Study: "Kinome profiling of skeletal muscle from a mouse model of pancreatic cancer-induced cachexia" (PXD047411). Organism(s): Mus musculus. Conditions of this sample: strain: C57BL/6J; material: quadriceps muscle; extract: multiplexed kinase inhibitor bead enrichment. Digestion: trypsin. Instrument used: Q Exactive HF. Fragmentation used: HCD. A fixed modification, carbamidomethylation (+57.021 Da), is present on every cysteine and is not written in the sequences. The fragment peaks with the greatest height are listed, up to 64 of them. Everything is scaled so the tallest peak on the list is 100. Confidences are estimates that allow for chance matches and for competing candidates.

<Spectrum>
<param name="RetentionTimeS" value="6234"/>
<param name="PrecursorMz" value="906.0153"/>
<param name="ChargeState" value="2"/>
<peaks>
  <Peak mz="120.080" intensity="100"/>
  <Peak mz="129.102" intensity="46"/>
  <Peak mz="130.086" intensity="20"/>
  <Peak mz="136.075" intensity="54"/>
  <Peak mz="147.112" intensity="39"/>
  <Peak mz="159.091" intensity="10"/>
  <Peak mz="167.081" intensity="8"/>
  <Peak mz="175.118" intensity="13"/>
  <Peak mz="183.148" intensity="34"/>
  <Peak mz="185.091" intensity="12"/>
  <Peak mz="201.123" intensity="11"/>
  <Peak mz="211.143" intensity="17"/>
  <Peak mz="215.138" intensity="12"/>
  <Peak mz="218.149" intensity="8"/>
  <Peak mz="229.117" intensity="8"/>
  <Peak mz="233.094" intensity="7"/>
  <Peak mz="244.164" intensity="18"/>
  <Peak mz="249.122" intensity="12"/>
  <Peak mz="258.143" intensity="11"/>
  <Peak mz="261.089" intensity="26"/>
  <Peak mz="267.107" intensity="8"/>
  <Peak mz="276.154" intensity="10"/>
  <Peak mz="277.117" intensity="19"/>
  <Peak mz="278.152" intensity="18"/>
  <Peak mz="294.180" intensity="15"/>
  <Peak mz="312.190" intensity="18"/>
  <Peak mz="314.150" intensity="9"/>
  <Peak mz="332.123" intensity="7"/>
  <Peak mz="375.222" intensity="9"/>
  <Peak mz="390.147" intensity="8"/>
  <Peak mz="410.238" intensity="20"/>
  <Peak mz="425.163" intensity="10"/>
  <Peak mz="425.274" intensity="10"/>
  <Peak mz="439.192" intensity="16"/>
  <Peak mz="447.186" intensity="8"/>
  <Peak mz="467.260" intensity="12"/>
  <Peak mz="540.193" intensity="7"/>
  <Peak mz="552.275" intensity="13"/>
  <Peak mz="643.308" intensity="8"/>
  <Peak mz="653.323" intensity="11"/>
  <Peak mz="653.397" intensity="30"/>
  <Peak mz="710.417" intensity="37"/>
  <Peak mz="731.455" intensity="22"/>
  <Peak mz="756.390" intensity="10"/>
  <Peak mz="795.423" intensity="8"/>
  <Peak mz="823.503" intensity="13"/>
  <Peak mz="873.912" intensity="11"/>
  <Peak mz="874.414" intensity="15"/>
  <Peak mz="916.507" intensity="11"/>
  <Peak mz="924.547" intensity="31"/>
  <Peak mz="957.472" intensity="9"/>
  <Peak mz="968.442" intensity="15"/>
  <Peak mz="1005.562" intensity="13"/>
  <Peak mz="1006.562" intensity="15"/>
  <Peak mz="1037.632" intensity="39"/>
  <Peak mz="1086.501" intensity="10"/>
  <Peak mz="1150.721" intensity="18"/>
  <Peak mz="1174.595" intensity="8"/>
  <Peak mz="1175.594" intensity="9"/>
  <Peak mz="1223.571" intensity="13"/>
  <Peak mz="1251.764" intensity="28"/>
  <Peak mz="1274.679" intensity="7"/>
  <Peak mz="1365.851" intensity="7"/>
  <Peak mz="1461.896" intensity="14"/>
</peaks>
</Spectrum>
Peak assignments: {"120.080": "immonium F", "129.102": "y1-H2O+", "147.112": "y1+", "1037.632": "y10+", "710.417": "y7+", "183.148": "int(PI-CO)", "924.547": "y9+", "653.397": "y6+", "1251.764": "y12+", "731.455": "y14++", "130.086": "y1-NH3+", "410.238": "int(PPSK)", "244.164": "y2+", "1150.721": "y11+", "312.190": "int(PIT)", "211.143": "int(PI)", "294.180": "int(PIT-H2O)", "1461.896": "y14+", "823.503": "y8+", "215.138": "int(IT)", "185.091": "int(PS)", "756.390": "b7-H2O+", "425.274": "int(PITI)", "643.308": "b6-H2O+", "447.186": "b4+", "167.081": "int(PS-H2O)", "332.123": "b3-H2O+"}
Rank 1: N[+0.9840]SFPITIITLGPPSKPK (very high, 98%)
Chemical formula: C85H139N19O24
Calculated mass: 1810.0240 Da
Mass error: -4.4 ppm
Share of listed intensity explained: 58%
Cleavages seen: 11 of 16
From protein: Titin (Ttn, A2ASS6)
Position in protein: 29434-29450
Organism: Mus musculus
Neutral mass: 1810.016 Da